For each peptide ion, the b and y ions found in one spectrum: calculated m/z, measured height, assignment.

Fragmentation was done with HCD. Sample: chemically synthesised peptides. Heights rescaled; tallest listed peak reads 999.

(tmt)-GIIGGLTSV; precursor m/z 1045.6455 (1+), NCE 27
{287.192, 90} [b1]|{306.166, 20} [y3]|
{400.276, 599} [b2]|{513.360, 989} [b3]|
{533.293, 10} [y6]|{570.381, 380} [b4]|
{627.403, 390} [b5]|{646.377, 70} [y7]|
{740.487, 999} [b6]|{759.461, 20} [y8]|
{841.534, 759} [b7]|{928.567, 460} [b8]

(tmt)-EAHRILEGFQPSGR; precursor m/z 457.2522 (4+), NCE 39
{175.119, 170} [y1]|{208.616, 120} [y4^2]|
{232.140, 70} [y2]|{241.808, 10} [b4^3]|
{319.172, 230} [y3]|{359.213, 70} [b1]|
{360.212, 30} [b7^3]|{362.209, 210} [b4^2]|
{379.219, 50} [b8^3]|{416.225, 999} [y4]|
{418.751, 70} [b5^2]|{430.250, 40} [b2]|
{475.293, 100} [b6^2]|{539.814, 370} [b7^2]|
{544.284, 30} [y5]|{567.309, 30} [b3]|
{568.325, 889} [b8^2]|{641.859, 120} [b9^2]|
{705.888, 20} [b10^2]|{1135.642, 10} [b8]

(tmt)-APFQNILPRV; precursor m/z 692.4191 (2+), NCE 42
{274.187, 20} [y2]|{301.207, 999} [b1]|
{371.240, 350} [y3]|{398.260, 100} [b2]|
{484.324, 140} [y4]|{545.328, 310} [b3]|
{597.408, 90} [y5]|{633.880, 20} [b9^2]|
{673.387, 320} [b4]|{711.451, 120} [y6]|
{787.430, 759} [b5]|{839.510, 120} [y7]|
{900.514, 220} [b6]|{986.578, 100} [y8]|
{1013.598, 60} [b7]|{1083.631, 569} [y9]

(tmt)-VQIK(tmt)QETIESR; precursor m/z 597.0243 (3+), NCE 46
{175.119, 539} [y1]|{262.151, 999} [y2]|
{329.239, 470} [b1]|{391.194, 70} [y3]|
{457.297, 639} [b2]|{464.323, 230} [b4^2]|
{504.278, 70} [y4]|{528.352, 120} [b5^2]|
{570.381, 170} [b3]|{592.874, 220} [b6^2]|
{605.325, 170} [y5]|{610.346, 30} [y8^2]|
{643.398, 90} [b7^2]|{666.888, 20} [y9^2]|
{699.940, 10} [b8^2]|{730.917, 20} [y10^2]|
{734.368, 60} [y6]|{862.427, 70} [y7]|
{1219.684, 20} [y8]|{1460.827, 40} [y10]

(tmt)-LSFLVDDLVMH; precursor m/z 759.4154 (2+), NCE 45
{156.077, 999} [y1]|{287.117, 180} [y2]|
{343.254, 240} [b1]|{430.286, 280} [b2]|
{577.355, 470} [b3]|{690.439, 539} [b4]|
{789.507, 90} [b5]|{904.534, 150} [b6]|
{1019.561, 460} [b7]|{1132.645, 30} [b8]

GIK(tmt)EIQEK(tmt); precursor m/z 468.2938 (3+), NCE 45
{171.113, 150} [b2]|{264.689, 20} [b3^2]|
{376.276, 999} [y1]|{505.318, 500} [y2]|
{528.371, 749} [b3]|{633.377, 410} [y3]|
{657.413, 370} [b4]|{746.461, 40} [y4]

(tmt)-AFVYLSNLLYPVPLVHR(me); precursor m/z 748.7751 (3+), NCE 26
{189.135, 20} [y1]|{318.203, 100} [y5^2]|
{326.194, 10} [y2]|{416.264, 150} [y7^2]|
{425.262, 10} [y3]|{497.795, 190} [y8^2]|
{547.344, 60} [b3]|{554.337, 10} [y9^2]|
{635.399, 260} [y5]|{710.407, 130} [b4]|
{711.417, 40} [y12^2]|{734.467, 30} [y6]|
{823.492, 100} [b5]|{831.520, 999} [y7]|
{910.524, 50} [b6]|{994.583, 300} [y8]|
{1024.567, 220} [b7]|{1107.667, 100} [y9]|
{1137.651, 110} [b8]|{1250.735, 110} [b9]|
{1413.798, 50} [b10]

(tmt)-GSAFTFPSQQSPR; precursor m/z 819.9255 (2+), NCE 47
{175.119, 468} [y1]|{272.172, 531} [y2]|
{287.192, 468} [b1]|{359.204, 159} [y3]|
{374.224, 808} [b2]|{445.261, 999} [b3]|
{487.262, 96} [y4]|{592.329, 903} [b4]|
{615.321, 74} [y5]|{693.377, 701} [b5]|
{702.353, 42} [y6]|{799.406, 170} [y7]|
{840.445, 213} [b6]|{946.474, 64} [y8]|
{1024.530, 32} [b8]|{1047.522, 21} [y9]

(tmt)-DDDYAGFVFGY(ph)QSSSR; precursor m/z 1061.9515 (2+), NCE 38
{175.119, 290} [y1]|{262.151, 100} [y2]|
{345.197, 310} [b1]|{349.183, 90} [y3]|
{436.215, 110} [y4]|{460.224, 420} [b2]|
{564.274, 50} [y5]|{575.251, 999} [b3]|
{738.314, 240} [b4]|{809.352, 200} [b5]|
{864.325, 80} [y7]|{866.373, 280} [b6]|
{1011.393, 130} [y8]|{1013.441, 430} [b7]|
{1110.462, 50} [y9]|{1112.510, 160} [b8]|
{1259.578, 50} [b9]|{1314.551, 80} [y11]|
{1316.600, 60} [b10]|{1385.589, 50} [y12]|
{1548.652, 120} [y13]|{1663.679, 40} [y14]|
{1778.706, 40} [y15]

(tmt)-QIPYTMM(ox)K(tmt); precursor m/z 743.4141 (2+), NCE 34
{358.229, 999} [b1]|{376.276, 135} [y1]|
{471.313, 843} [b2]|{508.261, 52} [y6^2]|
{523.311, 42} [y2]|{564.803, 10} [y7^2]|
{568.366, 10} [b3]|{654.352, 31} [y3]|
{731.429, 52} [b4]|{755.399, 42} [y4]|
{832.477, 42} [b5]|{918.463, 10} [y5]|
{963.517, 42} [b6]|{1015.515, 364} [y6]|
{1128.599, 52} [y7]

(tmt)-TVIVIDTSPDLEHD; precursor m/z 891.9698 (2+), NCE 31
{271.104, 999} [y2]|{331.218, 180} [b1]|
{400.146, 220} [y3]|{430.286, 270} [b2]|
{513.230, 170} [y4]|{543.370, 360} [b3]|
{642.439, 440} [b4]|{725.310, 320} [y6]|
{755.523, 340} [b5]|{812.342, 70} [y7]|
{825.451, 300} [b13^2]|{870.550, 500} [b6]|
{913.390, 180} [y8]|{971.597, 180} [b7]|
{1028.417, 60} [y9]|{1058.630, 350} [b8]|
{1141.501, 70} [y10]|{1270.709, 180} [b10]|
{1353.653, 70} [y12]|{1383.793, 90} [b11]|
{1512.836, 250} [b12]

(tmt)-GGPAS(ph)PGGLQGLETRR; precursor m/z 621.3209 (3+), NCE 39
{166.114, 30} [y2^2]|{175.119, 999} [y1]|
{216.638, 300} [y3^2]|{281.159, 50} [y4^2]|
{287.192, 130} [b1]|{331.220, 20} [y2]|
{337.701, 30} [y5^2]|{344.213, 380} [b2]|
{366.212, 130} [y6^2]|{430.241, 140} [y7^2]|
{432.268, 100} [y3]|{441.266, 60} [b3]|
{486.783, 50} [y8^2]|{512.303, 260} [b4]|
{515.294, 120} [y9^2]|{543.804, 30} [y10^2]|
{561.310, 60} [y4]|{592.331, 749} [y11^2]|
{731.416, 130} [y6]|{859.474, 60} [y7]|
{1086.601, 50} [y10]

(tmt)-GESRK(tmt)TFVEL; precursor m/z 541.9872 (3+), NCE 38
{132.102, 333} [y1]|{261.145, 91} [y2]|
{287.192, 106} [b1]|{330.187, 91} [b4^2]|
{360.213, 15} [y3]|{416.234, 938} [b2]|
{503.266, 76} [b3]|{508.816, 30} [b5^2]|
{561.348, 30} [y7^2]|{604.864, 999} [y8^2]|
{632.874, 136} [b7^2]|{659.367, 76} [b4]|
{682.409, 91} [b8^2]|{746.930, 91} [b9^2]|
{965.587, 45} [y6]